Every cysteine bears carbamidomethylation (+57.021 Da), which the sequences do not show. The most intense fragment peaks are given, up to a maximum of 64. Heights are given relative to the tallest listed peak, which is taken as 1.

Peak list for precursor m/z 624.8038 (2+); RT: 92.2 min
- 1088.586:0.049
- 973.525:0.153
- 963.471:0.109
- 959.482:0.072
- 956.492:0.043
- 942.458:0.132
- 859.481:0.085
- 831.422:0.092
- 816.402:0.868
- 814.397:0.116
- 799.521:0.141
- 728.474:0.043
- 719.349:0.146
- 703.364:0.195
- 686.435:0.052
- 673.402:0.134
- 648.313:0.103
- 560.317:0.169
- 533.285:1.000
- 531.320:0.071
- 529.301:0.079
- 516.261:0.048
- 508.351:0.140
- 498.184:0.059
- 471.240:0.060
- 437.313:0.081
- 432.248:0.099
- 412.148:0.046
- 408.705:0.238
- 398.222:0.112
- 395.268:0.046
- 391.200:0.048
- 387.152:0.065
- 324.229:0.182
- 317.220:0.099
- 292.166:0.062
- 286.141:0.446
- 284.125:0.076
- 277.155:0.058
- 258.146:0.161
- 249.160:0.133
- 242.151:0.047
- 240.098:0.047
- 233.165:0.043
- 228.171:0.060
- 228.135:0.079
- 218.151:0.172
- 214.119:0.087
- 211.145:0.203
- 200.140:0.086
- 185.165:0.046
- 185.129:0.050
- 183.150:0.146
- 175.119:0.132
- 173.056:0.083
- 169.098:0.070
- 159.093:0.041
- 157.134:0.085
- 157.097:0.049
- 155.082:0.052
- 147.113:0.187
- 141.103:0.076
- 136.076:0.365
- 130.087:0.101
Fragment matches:
m/z 175.12: y1
m/z 533.29: y4
m/z 648.31: y5
m/z 719.35: y6
m/z 816.40: y7
m/z 408.71: y7++
m/z 963.47: y8
m/z 173.06: b2
m/z 286.14: b3
m/z 516.26: y4-NH3
m/z 258.15: a3
m/z 284.13: internal-PAD
Proposed peptides:
1. DGLFPADPNFR, probability 0.99
Theoretical neutral mass: 1247.5935 Da; Intensity explained: 41%; Backbone bonds with an ion: 7 of 10
Looks chimeric with: YLNWIGINTR/2 at m/z 625.34, with b2 277.16, b3 391.20, y5 560.32, y6 673.40, y7 859.48, y8 973.53

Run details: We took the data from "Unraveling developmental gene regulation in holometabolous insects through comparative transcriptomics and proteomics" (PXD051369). Material from Bombyx mori was analysed. Sample conditions: material: whole animal; time: pupa, day 3 post-pupation; stage: pupa. Protease: trypsin. Note that the data were acquired on Orbitrap Exploris 480 with HCD fragmentation.